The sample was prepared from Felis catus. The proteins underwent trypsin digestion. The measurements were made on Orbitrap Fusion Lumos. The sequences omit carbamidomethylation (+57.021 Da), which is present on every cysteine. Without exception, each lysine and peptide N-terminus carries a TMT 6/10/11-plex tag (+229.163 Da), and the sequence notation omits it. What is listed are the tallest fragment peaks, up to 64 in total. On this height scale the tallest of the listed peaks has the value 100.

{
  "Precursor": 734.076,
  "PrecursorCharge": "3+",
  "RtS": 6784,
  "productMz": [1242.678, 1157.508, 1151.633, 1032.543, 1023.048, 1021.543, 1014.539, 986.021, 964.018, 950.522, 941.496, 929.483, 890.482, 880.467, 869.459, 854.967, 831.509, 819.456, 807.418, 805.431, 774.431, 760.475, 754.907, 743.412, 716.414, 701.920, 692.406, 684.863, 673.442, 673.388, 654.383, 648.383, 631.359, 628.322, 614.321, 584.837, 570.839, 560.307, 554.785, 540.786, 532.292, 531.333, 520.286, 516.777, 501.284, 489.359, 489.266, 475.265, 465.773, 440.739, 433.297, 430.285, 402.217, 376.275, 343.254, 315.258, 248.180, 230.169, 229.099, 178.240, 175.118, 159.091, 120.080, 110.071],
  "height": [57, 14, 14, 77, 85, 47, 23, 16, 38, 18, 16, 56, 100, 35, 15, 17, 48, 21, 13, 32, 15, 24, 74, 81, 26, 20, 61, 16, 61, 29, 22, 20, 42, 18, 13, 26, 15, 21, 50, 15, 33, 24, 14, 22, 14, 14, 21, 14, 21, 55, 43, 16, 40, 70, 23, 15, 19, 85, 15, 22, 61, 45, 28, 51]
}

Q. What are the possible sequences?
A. IGCLERPIPQDTVAFVR (0.99)

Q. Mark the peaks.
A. 175.118 y_1 +R, 692.406 y_6, 1032.543 y_9 +PQD, 516.777 y_9²⁺, 1242.678 y_11 +PI, 929.483 y_16²⁺, 343.254 b_1 +I, 560.307 b_3 +GC, 673.388 b_4 +L, 584.837 b_8²⁺, 754.907 b_11²⁺ +PQD, 805.431 b_12²⁺ +T, 854.967 b_13²⁺ +V, 890.482 b_14²⁺ +A, 964.018 b_15²⁺ +F, 475.265 y_4-NH3, 1014.539 y_9-H2O, 941.496 b_6-NH3, 1151.633 b_8-NH3, 315.258 a_1, 120.080 immonium F, 230.169 whole tag

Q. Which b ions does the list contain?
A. b1, b3, b4, b8, b11, b12, b13, b14 and b15.

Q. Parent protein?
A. Cytochrome P450 family 27 subfamily A member 1 (CYP27A1, A0ABI7YWZ8), residues 229 to 245.

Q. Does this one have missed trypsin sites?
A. None were missed.